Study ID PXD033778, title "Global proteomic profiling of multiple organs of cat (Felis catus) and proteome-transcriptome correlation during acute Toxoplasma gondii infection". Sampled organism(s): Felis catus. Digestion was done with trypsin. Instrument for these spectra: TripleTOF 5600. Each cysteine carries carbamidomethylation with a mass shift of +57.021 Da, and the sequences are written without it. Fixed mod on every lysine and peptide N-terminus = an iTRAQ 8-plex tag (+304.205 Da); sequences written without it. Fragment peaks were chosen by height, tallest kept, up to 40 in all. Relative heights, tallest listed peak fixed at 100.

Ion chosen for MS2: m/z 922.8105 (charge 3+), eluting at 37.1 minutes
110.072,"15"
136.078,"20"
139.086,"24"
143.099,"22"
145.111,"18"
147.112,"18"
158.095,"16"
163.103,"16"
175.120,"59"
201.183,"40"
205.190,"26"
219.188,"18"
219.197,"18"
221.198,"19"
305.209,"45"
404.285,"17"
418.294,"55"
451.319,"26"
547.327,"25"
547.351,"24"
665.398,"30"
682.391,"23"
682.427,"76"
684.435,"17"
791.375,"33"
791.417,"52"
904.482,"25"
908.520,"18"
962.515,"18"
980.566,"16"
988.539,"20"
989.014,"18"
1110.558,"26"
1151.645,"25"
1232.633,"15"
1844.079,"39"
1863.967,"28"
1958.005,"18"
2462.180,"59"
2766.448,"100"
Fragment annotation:
y1-NH3	158.095
y1	175.120
b1	418.294
b2	547.351
y6-NH3	665.398
y6	682.427
b4	791.417
b5	904.482
y8-NH3	908.520
y19++	988.539
y21++	1110.558
y11-NH3	1151.645
y19-H2O	1958.005
b21-NH3	2462.180
precursor	2766.448
Best match: LEEDISSSMTNSTAASRPPVTLR
Match confidence: highly likely, 90%
Other contenders: none
Formula: C108[13C]7H196N33[15N]O42S
Calculated monoisotopic mass: 2765.4172 Da
Explained intensity: 51%
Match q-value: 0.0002